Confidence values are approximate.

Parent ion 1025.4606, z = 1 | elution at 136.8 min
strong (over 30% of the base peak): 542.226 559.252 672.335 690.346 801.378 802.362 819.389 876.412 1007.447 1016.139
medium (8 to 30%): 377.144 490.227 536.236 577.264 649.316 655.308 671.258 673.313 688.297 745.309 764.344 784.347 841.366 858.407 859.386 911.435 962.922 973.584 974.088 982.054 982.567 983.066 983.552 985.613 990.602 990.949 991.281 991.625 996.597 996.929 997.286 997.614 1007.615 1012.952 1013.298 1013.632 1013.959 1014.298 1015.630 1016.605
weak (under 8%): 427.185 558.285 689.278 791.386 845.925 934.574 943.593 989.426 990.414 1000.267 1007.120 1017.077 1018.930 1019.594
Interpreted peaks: y5 = 536.236, y6 +L = 649.316, y7 +D = 764.344, y8 +F = 911.435, b3 +NFD = 377.144, b4 +L = 490.227, b5 +S = 577.264, b6 +I = 690.346, b7 +E = 819.389, b8 +G = 876.412, b5-H2O = 559.252, b6-H2O = 672.335, b6-NH3 = 673.313, b7-H2O = 801.378, b7-NH3 = 802.362, b8-H2O = 858.407, b8-NH3 = 859.386, a7 = 791.386, precursor-H2O = 1007.447
Putative peptide: NFDLSIEGM (confidence 0.99)
Modified residues: none; Matched intensity: 49%; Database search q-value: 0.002; From protein: Bactericidal permeability-increasing protein (BPI, P17213); Residues: 134-142

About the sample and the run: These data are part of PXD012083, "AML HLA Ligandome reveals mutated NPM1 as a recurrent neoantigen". This one is from Homo sapiens. The sample: material: peripheral blood mononuclear cells; clinical group: acute myeloid leukemia; extract: HLA-bound peptides (immunoprecipitation). Peptides analyzed as is, no protease digest. For these spectra the fragmentation method was CID.